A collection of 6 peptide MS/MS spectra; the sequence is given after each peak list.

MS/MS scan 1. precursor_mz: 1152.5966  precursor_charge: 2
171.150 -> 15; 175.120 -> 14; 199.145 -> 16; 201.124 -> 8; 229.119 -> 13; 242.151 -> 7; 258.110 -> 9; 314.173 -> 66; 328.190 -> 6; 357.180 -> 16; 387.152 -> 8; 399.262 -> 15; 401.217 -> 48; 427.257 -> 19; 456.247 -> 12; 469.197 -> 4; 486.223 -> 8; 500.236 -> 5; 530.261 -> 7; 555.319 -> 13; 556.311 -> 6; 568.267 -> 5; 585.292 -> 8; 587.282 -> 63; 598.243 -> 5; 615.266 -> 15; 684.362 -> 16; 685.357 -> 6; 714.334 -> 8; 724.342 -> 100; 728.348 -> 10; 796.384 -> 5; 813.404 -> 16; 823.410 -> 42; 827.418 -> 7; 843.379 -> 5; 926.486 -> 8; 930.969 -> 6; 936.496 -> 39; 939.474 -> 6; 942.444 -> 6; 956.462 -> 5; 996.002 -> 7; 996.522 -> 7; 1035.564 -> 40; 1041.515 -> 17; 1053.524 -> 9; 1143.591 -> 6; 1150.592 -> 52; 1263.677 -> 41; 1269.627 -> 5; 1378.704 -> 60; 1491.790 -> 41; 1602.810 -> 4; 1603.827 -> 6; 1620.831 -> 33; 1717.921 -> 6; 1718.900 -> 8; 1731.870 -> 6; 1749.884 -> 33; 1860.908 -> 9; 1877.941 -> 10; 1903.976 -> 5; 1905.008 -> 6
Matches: {"VVDLQEELDIDVLVHGEPER": 0.99}
Modifications: none | Calculated mass: 2303.1645 Da
Peak assignments:
171.150 -> 15 = a2; 175.120 -> 14 = y1; 199.145 -> 16 = b2; 201.124 -> 8 = internal-DL-CO; 229.119 -> 13 = internal-DL; 242.151 -> 7 = internal-LQ; 258.110 -> 9 = internal-QE; 314.173 -> 66 = b3; 328.190 -> 6 = internal-VDL; 357.180 -> 16 = internal-DLQ; 387.152 -> 8 = internal-QEE; 399.262 -> 15 = a4; 401.217 -> 48 = y3; 427.257 -> 19 = b4; 456.247 -> 12 = internal-VDLQ; 469.197 -> 4 = n/a; 486.223 -> 8 = internal-DLQE; 500.236 -> 5 = internal-LQEE; 530.261 -> 7 = y4; 555.319 -> 13 = b5; 556.311 -> 6 = n/a; 568.267 -> 5 = n/a; 585.292 -> 8 = n/a; 587.282 -> 63 = y5; 598.243 -> 5 = n/a; 615.266 -> 15 = n/a; 684.362 -> 16 = b6; 685.357 -> 6 = n/a; 714.334 -> 8 = n/a; 724.342 -> 100 = y6; 728.348 -> 10 = n/a; 796.384 -> 5 = b7-NH3; 813.404 -> 16 = b7; 823.410 -> 42 = y7; 827.418 -> 7 = n/a; 843.379 -> 5 = n/a; 926.486 -> 8 = b8; 930.969 -> 6 = n/a; 936.496 -> 39 = y8; 939.474 -> 6 = y16^2; 942.444 -> 6 = n/a; 956.462 -> 5 = n/a; 996.002 -> 7 = n/a; 996.522 -> 7 = n/a; 1035.564 -> 40 = y9; 1041.515 -> 17 = b9; 1053.524 -> 9 = y18^2; 1143.591 -> 6 = parent-H2O^2; 1150.592 -> 52 = y10; 1263.677 -> 41 = y11; 1269.627 -> 5 = b11; 1378.704 -> 60 = y12; 1491.790 -> 41 = y13; 1602.810 -> 4 = y14-H2O; 1603.827 -> 6 = y14-H2O iso1; 1620.831 -> 33 = y14; 1717.921 -> 6 = b15; 1718.900 -> 8 = n/a; 1731.870 -> 6 = y15-H2O; 1749.884 -> 33 = y15; 1860.908 -> 9 = y16-NH3; 1877.941 -> 10 = y16; 1903.976 -> 5 = b17; 1905.008 -> 6 = n/a

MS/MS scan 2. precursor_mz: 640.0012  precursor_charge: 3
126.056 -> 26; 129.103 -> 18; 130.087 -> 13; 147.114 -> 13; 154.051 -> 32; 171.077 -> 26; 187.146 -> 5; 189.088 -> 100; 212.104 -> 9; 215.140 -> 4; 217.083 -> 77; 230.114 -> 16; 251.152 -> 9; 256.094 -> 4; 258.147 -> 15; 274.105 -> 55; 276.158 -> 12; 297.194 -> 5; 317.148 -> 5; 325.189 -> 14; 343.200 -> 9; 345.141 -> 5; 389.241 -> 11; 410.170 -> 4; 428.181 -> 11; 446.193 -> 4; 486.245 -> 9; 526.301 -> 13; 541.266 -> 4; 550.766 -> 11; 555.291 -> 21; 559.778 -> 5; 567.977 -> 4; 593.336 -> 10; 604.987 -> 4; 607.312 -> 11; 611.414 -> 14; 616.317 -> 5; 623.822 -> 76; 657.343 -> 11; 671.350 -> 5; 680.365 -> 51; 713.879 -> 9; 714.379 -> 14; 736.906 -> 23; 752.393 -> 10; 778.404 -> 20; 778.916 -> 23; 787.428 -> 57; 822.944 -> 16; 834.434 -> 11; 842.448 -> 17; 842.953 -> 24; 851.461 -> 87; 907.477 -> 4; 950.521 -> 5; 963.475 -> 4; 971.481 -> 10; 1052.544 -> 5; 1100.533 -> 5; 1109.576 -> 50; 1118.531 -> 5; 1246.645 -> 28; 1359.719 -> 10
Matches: {"SEGATILHGGSRPEHLEK": 0.99}
Modifications: none | Calculated mass: 1916.9704 Da
Peak assignments:
126.056 -> 26 = n/a; 129.103 -> 18 = y1-H2O; 130.087 -> 13 = y1-NH3; 147.114 -> 13 = y1; 154.051 -> 32 = n/a; 171.077 -> 26 = n/a; 187.146 -> 5 = internal-TI-CO; 189.088 -> 100 = a2; 212.104 -> 9 = internal-GAT-H2O; 215.140 -> 4 = internal-TI; 217.083 -> 77 = b2; 230.114 -> 16 = internal-GAT; 251.152 -> 9 = internal-LH; 256.094 -> 4 = b3-H2O; 258.147 -> 15 = y2-H2O; 274.105 -> 55 = b3; 276.158 -> 12 = y2; 297.194 -> 5 = n/a; 317.148 -> 5 = a4; 325.189 -> 14 = n/a; 343.200 -> 9 = internal-GATI; 345.141 -> 5 = b4; 389.241 -> 11 = y3; 410.170 -> 4 = n/a; 428.181 -> 11 = b5-H2O; 446.193 -> 4 = b5; 486.245 -> 9 = n/a; 526.301 -> 13 = y4; 541.266 -> 4 = b6-H2O; 550.766 -> 11 = n/a; 555.291 -> 21 = y10^2; 559.778 -> 5 = n/a; 567.977 -> 4 = y16^3; 593.336 -> 10 = n/a; 604.987 -> 4 = n/a; 607.312 -> 11 = n/a; 611.414 -> 14 = n/a; 616.317 -> 5 = n/a; 623.822 -> 76 = y11^2; 657.343 -> 11 = n/a; 671.350 -> 5 = y12-H2O^2; 680.365 -> 51 = y12^2; 713.879 -> 9 = n/a; 714.379 -> 14 = n/a; 736.906 -> 23 = y13^2; 752.393 -> 10 = y6; 778.404 -> 20 = n/a; 778.916 -> 23 = y14-NH3^2; 787.428 -> 57 = y14^2; 822.944 -> 16 = y15^2; 834.434 -> 11 = n/a; 842.448 -> 17 = y16-H2O^2; 842.953 -> 24 = y16-NH3^2; 851.461 -> 87 = y16^2; 907.477 -> 4 = y17-NH3^2; 950.521 -> 5 = n/a; 963.475 -> 4 = n/a; 971.481 -> 10 = n/a; 1052.544 -> 5 = y9; 1100.533 -> 5 = n/a; 1109.576 -> 50 = y10; 1118.531 -> 5 = n/a; 1246.645 -> 28 = y11; 1359.719 -> 10 = y12

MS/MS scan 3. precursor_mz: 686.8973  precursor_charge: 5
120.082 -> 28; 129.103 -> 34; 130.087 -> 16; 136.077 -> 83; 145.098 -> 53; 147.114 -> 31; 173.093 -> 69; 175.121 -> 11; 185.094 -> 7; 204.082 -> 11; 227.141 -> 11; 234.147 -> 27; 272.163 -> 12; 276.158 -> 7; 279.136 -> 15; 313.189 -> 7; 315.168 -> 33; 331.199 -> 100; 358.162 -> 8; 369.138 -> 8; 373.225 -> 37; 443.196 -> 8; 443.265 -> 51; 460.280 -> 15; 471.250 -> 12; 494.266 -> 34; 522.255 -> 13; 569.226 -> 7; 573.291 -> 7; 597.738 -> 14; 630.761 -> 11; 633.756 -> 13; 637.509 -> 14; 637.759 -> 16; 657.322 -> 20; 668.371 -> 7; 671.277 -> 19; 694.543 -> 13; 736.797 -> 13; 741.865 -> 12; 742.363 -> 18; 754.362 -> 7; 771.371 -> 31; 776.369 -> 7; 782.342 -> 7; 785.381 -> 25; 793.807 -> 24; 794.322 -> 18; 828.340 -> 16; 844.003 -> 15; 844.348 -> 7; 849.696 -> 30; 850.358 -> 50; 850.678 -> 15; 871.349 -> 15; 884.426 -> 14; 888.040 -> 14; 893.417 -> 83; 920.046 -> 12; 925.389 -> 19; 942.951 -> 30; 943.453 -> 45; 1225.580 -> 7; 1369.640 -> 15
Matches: {"C[+57.0215]AHHNNHHEGFMNFM[+15.9949]HRDEEINYYPSK": 0.90, "C[+57.0215]AHHNNHHEGFM[+15.9949]NFMHRDEEINYYPSK": 0.05}
The peaks do not settle the modification site.
Modifications: carbamidomethylation on C1 and oxidation on M15 | Calculated mass: 3429.4251 Da
Peak assignments (first sequence):
120.082 -> 28 = imm F; 129.103 -> 34 = y1-H2O; 130.087 -> 16 = y1-NH3; 136.077 -> 83 = imm Y; 145.098 -> 53 = n/a; 147.114 -> 31 = y1; 173.093 -> 69 = n/a; 175.121 -> 11 = n/a; 185.094 -> 7 = n/a; 204.082 -> 11 = a2; 227.141 -> 11 = n/a; 234.147 -> 27 = y2; 272.163 -> 12 = n/a; 276.158 -> 7 = n/a; 279.136 -> 15 = n/a; 313.189 -> 7 = y3-H2O; 315.168 -> 33 = n/a; 331.199 -> 100 = y3; 358.162 -> 8 = n/a; 369.138 -> 8 = b3; 373.225 -> 37 = n/a; 443.196 -> 8 = n/a; 443.265 -> 51 = n/a; 460.280 -> 15 = n/a; 471.250 -> 12 = n/a; 494.266 -> 34 = y4; 522.255 -> 13 = n/a; 569.226 -> 7 = b9^2; 573.291 -> 7 = n/a; 597.738 -> 14 = b10^2; 630.761 -> 11 = n/a; 633.756 -> 13 = n/a; 637.509 -> 14 = n/a; 637.759 -> 16 = n/a; 657.322 -> 20 = y5; 668.371 -> 7 = n/a; 671.277 -> 19 = b11^2; 694.543 -> 13 = n/a; 736.797 -> 13 = b12^2; 741.865 -> 12 = n/a; 742.363 -> 18 = n/a; 754.362 -> 7 = y6-NH3; 771.371 -> 31 = y6; 776.369 -> 7 = n/a; 782.342 -> 7 = n/a; 785.381 -> 25 = n/a; 793.807 -> 24 = b13^2; 794.322 -> 18 = n/a; 828.340 -> 16 = n/a; 844.003 -> 15 = n/a; 844.348 -> 7 = n/a; 849.696 -> 30 = n/a; 850.358 -> 50 = n/a; 850.678 -> 15 = n/a; 871.349 -> 15 = b7; 884.426 -> 14 = n/a; 888.040 -> 14 = n/a; 893.417 -> 83 = n/a; 920.046 -> 12 = n/a; 925.389 -> 19 = b22^3; 942.951 -> 30 = n/a; 943.453 -> 45 = n/a; 1225.580 -> 7 = n/a; 1369.640 -> 15 = n/a

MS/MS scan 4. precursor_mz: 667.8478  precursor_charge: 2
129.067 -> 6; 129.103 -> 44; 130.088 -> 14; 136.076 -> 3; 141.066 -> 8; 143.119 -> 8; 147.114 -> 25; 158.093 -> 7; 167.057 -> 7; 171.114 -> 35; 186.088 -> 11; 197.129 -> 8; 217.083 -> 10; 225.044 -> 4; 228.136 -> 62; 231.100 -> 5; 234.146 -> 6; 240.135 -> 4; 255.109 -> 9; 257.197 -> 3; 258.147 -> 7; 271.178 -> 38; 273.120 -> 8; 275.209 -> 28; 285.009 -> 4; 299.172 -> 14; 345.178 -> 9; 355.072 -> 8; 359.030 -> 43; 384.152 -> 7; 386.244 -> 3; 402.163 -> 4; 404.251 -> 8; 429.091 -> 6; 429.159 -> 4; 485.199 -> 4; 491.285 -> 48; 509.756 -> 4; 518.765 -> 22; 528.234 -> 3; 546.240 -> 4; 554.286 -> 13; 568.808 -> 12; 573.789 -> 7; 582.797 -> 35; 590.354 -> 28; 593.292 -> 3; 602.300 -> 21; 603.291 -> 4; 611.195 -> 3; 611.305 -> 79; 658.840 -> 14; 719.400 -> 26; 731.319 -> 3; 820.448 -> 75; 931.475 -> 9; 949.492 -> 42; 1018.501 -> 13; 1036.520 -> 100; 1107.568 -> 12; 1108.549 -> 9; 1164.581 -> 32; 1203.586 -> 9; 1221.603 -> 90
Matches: {"IGGASETEVSEKK": 0.99}
Modifications: none | Calculated mass: 1333.6725 Da
Peak assignments:
129.067 -> 6 = internal-GA; 129.103 -> 44 = y1-H2O; 130.088 -> 14 = y1-NH3; 136.076 -> 3 = n/a; 141.066 -> 8 = n/a; 143.119 -> 8 = a2; 147.114 -> 25 = y1; 158.093 -> 7 = n/a; 167.057 -> 7 = n/a; 171.114 -> 35 = b2; 186.088 -> 11 = internal-GGA; 197.129 -> 8 = n/a; 217.083 -> 10 = internal-SE; 225.044 -> 4 = n/a; 228.136 -> 62 = b3; 231.100 -> 5 = internal-ET; 234.146 -> 6 = n/a; 240.135 -> 4 = internal-EK-H2O; 255.109 -> 9 = n/a; 257.197 -> 3 = y2-H2O; 258.147 -> 7 = internal-EK; 271.178 -> 38 = a4; 273.120 -> 8 = internal-GGAS; 275.209 -> 28 = y2; 285.009 -> 4 = n/a; 299.172 -> 14 = b4; 345.178 -> 9 = internal-SEK; 355.072 -> 8 = n/a; 359.030 -> 43 = n/a; 384.152 -> 7 = n/a; 386.244 -> 3 = y3-H2O; 402.163 -> 4 = n/a; 404.251 -> 8 = y3; 429.091 -> 6 = n/a; 429.159 -> 4 = n/a; 485.199 -> 4 = n/a; 491.285 -> 48 = y4; 509.756 -> 4 = y9-H2O^2; 518.765 -> 22 = y9^2; 528.234 -> 3 = n/a; 546.240 -> 4 = n/a; 554.286 -> 13 = y10^2; 568.808 -> 12 = n/a; 573.789 -> 7 = y11-H2O^2; 582.797 -> 35 = y11^2; 590.354 -> 28 = y5; 593.292 -> 3 = n/a; 602.300 -> 21 = y12-H2O^2; 603.291 -> 4 = n/a; 611.195 -> 3 = n/a; 611.305 -> 79 = y12^2; 658.840 -> 14 = parent-H2O^2; 719.400 -> 26 = y6; 731.319 -> 3 = n/a; 820.448 -> 75 = y7; 931.475 -> 9 = y8-H2O; 949.492 -> 42 = y8; 1018.501 -> 13 = y9-H2O; 1036.520 -> 100 = y9; 1107.568 -> 12 = y10; 1108.549 -> 9 = n/a; 1164.581 -> 32 = y11; 1203.586 -> 9 = y12-H2O; 1221.603 -> 90 = y12

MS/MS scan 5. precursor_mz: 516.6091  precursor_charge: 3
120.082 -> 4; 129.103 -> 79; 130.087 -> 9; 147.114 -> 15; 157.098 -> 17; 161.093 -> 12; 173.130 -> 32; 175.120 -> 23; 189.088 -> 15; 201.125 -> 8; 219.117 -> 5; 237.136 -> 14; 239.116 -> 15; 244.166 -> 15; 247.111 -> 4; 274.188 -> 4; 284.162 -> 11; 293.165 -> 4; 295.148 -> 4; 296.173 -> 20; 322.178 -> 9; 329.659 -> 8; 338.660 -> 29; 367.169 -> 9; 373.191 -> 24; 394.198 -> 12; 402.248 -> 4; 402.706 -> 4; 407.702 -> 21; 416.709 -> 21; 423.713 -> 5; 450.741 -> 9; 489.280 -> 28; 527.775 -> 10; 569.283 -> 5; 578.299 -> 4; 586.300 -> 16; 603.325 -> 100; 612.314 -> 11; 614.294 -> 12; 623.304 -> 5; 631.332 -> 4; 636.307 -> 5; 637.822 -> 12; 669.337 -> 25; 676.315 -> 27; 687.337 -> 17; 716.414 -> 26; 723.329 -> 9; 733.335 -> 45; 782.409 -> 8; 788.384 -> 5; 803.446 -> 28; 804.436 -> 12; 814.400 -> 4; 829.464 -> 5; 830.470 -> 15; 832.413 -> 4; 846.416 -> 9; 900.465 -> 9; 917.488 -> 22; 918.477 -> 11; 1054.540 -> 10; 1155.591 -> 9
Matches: {"GVVHTHNSINSQVR": 0.99}
Modifications: none | Calculated mass: 1546.7964 Da
Peak assignments:
120.082 -> 4 = n/a; 129.103 -> 79 = a2; 130.087 -> 9 = n/a; 147.114 -> 15 = n/a; 157.098 -> 17 = b2; 161.093 -> 12 = n/a; 173.130 -> 32 = internal-SI-CO; 175.120 -> 23 = y1; 189.088 -> 15 = n/a; 201.125 -> 8 = internal-SI; 219.117 -> 5 = n/a; 237.136 -> 14 = internal-VH; 239.116 -> 15 = internal-HT; 244.166 -> 15 = n/a; 247.111 -> 4 = n/a; 274.188 -> 4 = y2; 284.162 -> 11 = n/a; 293.165 -> 4 = y5-H2O^2; 295.148 -> 4 = n/a; 296.173 -> 20 = n/a; 322.178 -> 9 = n/a; 329.659 -> 8 = n/a; 338.660 -> 29 = n/a; 367.169 -> 9 = n/a; 373.191 -> 24 = b7^2; 394.198 -> 12 = n/a; 402.248 -> 4 = y3; 402.706 -> 4 = n/a; 407.702 -> 21 = b8-H2O^2; 416.709 -> 21 = b8^2; 423.713 -> 5 = n/a; 450.741 -> 9 = y8-NH3^2; 489.280 -> 28 = y4; 527.775 -> 10 = y9^2; 569.283 -> 5 = n/a; 578.299 -> 4 = y10^2; 586.300 -> 16 = y5-NH3; 603.325 -> 100 = y5; 612.314 -> 11 = n/a; 614.294 -> 12 = n/a; 623.304 -> 5 = n/a; 631.332 -> 4 = b6; 636.307 -> 5 = n/a; 637.822 -> 12 = b12^2; 669.337 -> 25 = n/a; 676.315 -> 27 = n/a; 687.337 -> 17 = n/a; 716.414 -> 26 = y6; 723.329 -> 9 = n/a; 733.335 -> 45 = n/a; 782.409 -> 8 = n/a; 788.384 -> 5 = n/a; 803.446 -> 28 = y7; 804.436 -> 12 = n/a; 814.400 -> 4 = b8-H2O; 829.464 -> 5 = n/a; 830.470 -> 15 = n/a; 832.413 -> 4 = b8; 846.416 -> 9 = n/a; 900.465 -> 9 = y8-NH3; 917.488 -> 22 = y8; 918.477 -> 11 = n/a; 1054.540 -> 10 = y9; 1155.591 -> 9 = y10

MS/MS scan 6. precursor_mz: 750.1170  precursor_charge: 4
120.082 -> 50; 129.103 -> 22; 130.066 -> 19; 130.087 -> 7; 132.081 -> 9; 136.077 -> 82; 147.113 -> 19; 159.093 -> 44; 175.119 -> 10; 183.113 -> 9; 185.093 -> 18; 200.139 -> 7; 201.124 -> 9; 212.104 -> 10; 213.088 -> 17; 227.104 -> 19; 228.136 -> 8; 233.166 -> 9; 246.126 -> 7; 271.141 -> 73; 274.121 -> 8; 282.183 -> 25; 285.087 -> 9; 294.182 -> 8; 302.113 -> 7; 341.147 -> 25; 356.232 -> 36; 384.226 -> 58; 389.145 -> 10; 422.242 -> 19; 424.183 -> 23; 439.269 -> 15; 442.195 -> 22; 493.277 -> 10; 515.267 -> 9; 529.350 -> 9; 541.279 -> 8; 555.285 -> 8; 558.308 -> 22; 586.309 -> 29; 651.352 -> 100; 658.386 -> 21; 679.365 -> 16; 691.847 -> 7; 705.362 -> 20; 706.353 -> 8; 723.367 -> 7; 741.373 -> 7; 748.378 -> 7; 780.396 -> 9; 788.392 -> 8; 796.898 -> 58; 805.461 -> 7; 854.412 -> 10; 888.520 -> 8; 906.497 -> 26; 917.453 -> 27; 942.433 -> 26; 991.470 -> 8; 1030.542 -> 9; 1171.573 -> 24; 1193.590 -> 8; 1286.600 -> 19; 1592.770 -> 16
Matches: {"LSVPENTLYSWDPNSTYIHEPPYFK": 0.99}
Modifications: none | Calculated mass: 2996.4232 Da
Peak assignments:
120.082 -> 50 = imm F; 129.103 -> 22 = y1-H2O; 130.066 -> 19 = n/a; 130.087 -> 7 = y1-NH3; 132.081 -> 9 = n/a; 136.077 -> 82 = imm Y; 147.113 -> 19 = y1; 159.093 -> 44 = imm W; 175.119 -> 10 = n/a; 183.113 -> 9 = b2-H2O; 185.093 -> 18 = internal-DP-CO; 200.139 -> 7 = n/a; 201.124 -> 9 = b2; 212.104 -> 10 = internal-PN; 213.088 -> 17 = internal-DP; 227.104 -> 19 = internal-PE; 228.136 -> 8 = n/a; 233.166 -> 9 = n/a; 246.126 -> 7 = internal-SW-CO; 271.141 -> 73 = n/a; 274.121 -> 8 = internal-SW; 282.183 -> 25 = b3-H2O; 285.087 -> 9 = n/a; 294.182 -> 8 = y2; 302.113 -> 7 = internal-WD; 341.147 -> 25 = internal-PEN; 356.232 -> 36 = n/a; 384.226 -> 58 = n/a; 389.145 -> 10 = internal-SWD; 422.242 -> 19 = n/a; 424.183 -> 23 = n/a; 439.269 -> 15 = n/a; 442.195 -> 22 = internal-PENT; 493.277 -> 10 = n/a; 515.267 -> 9 = n/a; 529.350 -> 9 = n/a; 541.279 -> 8 = n/a; 555.285 -> 8 = n/a; 558.308 -> 22 = n/a; 586.309 -> 29 = n/a; 651.352 -> 100 = y5; 658.386 -> 21 = n/a; 679.365 -> 16 = n/a; 691.847 -> 7 = n/a; 705.362 -> 20 = n/a; 706.353 -> 8 = n/a; 723.367 -> 7 = b7-H2O; 741.373 -> 7 = b7; 748.378 -> 7 = y12^2; 780.396 -> 9 = y6; 788.392 -> 8 = y13-NH3^2; 796.898 -> 58 = y13^2; 805.461 -> 7 = n/a; 854.412 -> 10 = y14^2; 888.520 -> 8 = n/a; 906.497 -> 26 = n/a; 917.453 -> 27 = y7; 942.433 -> 26 = n/a; 991.470 -> 8 = n/a; 1030.542 -> 9 = y8; 1171.573 -> 24 = n/a; 1193.590 -> 8 = y9; 1286.600 -> 19 = n/a; 1592.770 -> 16 = y13

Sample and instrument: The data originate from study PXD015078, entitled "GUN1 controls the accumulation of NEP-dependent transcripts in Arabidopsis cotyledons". The material is from Arabidopsis thaliana. Peptides were generated by digestion with trypsin. For these measurements the instrument was Q Exactive.